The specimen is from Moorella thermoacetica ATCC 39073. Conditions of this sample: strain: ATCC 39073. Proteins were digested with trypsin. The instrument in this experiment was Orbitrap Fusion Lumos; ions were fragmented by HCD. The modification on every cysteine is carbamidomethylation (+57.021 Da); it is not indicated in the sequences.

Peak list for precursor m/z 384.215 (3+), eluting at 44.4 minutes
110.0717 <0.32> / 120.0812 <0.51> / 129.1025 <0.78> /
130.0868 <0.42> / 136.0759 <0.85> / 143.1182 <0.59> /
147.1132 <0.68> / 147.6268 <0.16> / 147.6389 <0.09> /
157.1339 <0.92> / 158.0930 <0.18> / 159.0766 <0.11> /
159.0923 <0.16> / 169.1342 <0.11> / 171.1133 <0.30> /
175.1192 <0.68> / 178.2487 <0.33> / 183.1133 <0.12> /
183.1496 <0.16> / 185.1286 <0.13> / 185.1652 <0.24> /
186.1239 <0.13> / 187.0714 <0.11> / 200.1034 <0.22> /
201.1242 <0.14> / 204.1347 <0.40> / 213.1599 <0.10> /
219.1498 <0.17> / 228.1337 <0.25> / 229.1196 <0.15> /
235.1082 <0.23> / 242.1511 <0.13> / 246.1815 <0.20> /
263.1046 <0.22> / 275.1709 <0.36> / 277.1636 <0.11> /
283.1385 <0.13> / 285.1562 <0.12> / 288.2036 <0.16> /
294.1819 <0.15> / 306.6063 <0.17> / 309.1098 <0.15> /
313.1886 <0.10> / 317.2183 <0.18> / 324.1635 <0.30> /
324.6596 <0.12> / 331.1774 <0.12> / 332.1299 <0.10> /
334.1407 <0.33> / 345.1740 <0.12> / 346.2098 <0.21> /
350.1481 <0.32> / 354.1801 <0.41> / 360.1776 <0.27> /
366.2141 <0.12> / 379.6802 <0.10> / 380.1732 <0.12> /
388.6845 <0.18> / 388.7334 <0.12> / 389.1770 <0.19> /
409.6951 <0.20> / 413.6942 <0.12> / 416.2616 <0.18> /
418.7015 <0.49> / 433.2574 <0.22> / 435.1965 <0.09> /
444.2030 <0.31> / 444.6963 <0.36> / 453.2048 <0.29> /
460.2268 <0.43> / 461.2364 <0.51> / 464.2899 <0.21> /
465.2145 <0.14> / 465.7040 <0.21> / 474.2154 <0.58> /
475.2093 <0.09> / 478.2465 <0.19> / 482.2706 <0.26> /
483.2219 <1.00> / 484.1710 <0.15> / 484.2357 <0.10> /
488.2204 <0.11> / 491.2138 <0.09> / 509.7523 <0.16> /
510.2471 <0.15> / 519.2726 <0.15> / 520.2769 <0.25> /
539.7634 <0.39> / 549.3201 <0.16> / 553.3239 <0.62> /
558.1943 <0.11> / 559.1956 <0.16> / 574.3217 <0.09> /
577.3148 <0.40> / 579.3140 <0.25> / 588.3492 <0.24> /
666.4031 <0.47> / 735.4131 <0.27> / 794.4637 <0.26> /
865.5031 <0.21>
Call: KWYVIDAAGK (almost certain)
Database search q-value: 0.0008; Observed mass: 1149.623 Da; Order not shown by the fragments: K1-W2
Ion assignments: 129.1025 [y1-H2O]; 130.0868 [y1-NH3]; 136.0759 [Imm-Y]; 147.1132 [y1]; 158.0930 [b2++]; 159.0923 [Imm-W]; 186.1239 [y2-H2O]; 200.1034 [int(AAG)]; 204.1347 [y2]; 275.1709 [y3]; 346.2098 [y4]; 461.2364 [y5]; 478.2465 [b3]; 549.3201 [a4]; 574.3217 [y6]; 577.3148 [b4]